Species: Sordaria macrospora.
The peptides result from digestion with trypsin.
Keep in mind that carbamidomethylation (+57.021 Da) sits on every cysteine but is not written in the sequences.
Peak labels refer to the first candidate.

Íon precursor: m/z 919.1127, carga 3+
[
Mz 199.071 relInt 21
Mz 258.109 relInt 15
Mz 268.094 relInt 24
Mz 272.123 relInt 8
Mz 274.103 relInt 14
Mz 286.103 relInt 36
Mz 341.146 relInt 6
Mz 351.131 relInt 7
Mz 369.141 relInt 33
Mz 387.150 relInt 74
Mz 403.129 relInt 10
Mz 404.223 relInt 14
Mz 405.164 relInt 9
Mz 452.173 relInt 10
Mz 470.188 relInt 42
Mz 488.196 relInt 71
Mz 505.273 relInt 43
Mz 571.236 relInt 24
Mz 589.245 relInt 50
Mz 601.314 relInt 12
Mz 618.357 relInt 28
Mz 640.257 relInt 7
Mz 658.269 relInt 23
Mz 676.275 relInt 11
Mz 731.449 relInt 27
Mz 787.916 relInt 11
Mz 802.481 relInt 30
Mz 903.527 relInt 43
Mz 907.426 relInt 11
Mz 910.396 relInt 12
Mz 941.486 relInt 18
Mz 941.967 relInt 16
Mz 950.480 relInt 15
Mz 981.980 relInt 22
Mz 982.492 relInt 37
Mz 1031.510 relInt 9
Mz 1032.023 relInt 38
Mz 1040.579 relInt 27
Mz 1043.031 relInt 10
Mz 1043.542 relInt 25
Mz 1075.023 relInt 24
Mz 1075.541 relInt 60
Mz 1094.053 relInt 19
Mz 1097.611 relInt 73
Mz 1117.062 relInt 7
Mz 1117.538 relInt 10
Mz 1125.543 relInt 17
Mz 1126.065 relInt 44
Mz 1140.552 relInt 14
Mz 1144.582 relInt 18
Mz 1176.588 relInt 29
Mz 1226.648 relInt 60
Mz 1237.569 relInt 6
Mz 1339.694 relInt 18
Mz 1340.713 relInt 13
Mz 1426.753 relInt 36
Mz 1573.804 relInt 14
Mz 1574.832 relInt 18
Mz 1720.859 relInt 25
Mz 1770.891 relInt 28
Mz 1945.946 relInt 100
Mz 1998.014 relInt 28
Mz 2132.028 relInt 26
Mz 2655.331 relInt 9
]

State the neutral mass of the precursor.
By the relation M = (m/z − 1.00728) × 3, M is 2754.316 Da.

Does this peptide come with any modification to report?
Yes, the peptide bears acetylation on the N-terminus and oxidation on M11.

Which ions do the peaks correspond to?
y4+ (404.223), y5+ +T (505.273), y6+ +I (618.357), y7+ +L (731.449), y8+ +A (802.481), y9+ +T (903.527), y10+ +H (1040.579), y11+ +G (1097.611), y12+ +E (1226.648), y14+ +SL (1426.753), y15+ +F (1573.804), y16+ +M(+15.99) (1720.859), y18++ +QN (981.980), y19++ +V (1031.510), y20++ +S (1075.023), y21++ +T (1125.543), b4+ (405.164), y18-NH3+ (1945.946), y20-NH3+ (2132.028), y20-CH4SO++ (1043.031), y21-NH3++ (1117.062), b2-H2O+ (199.071), b3-H2O+ (286.103), b4-H2O+ (387.150), b5-H2O+ (488.196), b6-H2O+ (589.245), b7-H2O+ (676.275), b21-NH3++ (1117.538)

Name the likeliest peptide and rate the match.
1. (+42.01)-SSSTTTSVQNM(+15.99)FSLEGHTALITGATR (99%)